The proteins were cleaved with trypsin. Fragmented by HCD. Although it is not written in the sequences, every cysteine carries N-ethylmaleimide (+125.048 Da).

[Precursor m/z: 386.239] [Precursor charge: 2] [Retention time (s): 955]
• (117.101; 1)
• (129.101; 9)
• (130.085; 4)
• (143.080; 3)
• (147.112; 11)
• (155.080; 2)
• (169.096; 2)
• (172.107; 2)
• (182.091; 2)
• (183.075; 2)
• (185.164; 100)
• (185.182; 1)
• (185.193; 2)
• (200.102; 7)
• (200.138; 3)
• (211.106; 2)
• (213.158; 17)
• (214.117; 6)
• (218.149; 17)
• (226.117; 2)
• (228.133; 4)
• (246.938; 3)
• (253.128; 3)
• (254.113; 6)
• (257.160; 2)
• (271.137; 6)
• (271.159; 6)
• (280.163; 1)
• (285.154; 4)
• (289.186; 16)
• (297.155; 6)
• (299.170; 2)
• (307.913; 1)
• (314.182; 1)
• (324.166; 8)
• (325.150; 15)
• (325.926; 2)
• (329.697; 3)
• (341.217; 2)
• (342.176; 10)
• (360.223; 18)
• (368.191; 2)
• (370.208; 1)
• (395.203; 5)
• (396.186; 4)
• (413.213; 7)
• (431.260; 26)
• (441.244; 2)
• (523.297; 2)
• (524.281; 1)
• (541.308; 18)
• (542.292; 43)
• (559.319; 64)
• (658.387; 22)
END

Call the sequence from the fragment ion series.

The precursor at m/z 386.239, charge 2+, has a neutral mass of 770.463 Da.

y series (read from the C-terminus; start 19.018, water plus a proton):
y1 147.112: +128.094 = K
y2 218.149: +71.037 = A
y3 289.186: +71.037 = A
y4 360.223: +71.037 = A
y5 431.260: +71.037 = A
y6 559.319: +128.059 = Q
y7 658.387: +99.068 = V
Whole peptide (MH+) minus the last y ion: 113.08 = L/I

Starting from a proton (1.007), the b series reads from the N-terminus:
b2 213.158: +212.151 = perhaps L/I + V (order unknown)
b3 341.217: +128.059 = Q

Match = LVQAAAAK, mass (calc.) = 770.465 Da. The mass differences alone cannot distinguish L from I.

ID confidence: very high, 99%
Annotation: y1-H2O 129.10, y1-NH3 130.09, AA internal 143.08, y1 147.11, QA-CO internal 172.11, a2 185.16, QA internal 200.10, y2-H2O 200.14, b2 213.16, AAA internal 214.12, y2 218.15, VQ internal 228.13, QAA internal 271.14, y6^2 280.16, AAAA internal 285.15, y3 289.19, VQA internal 299.17, y7^2 329.70, b3 341.22, QAAA internal 342.18, y4 360.22, VQAA internal 370.21, y5 431.26, y6-NH3 542.29, y6 559.32, y7 658.39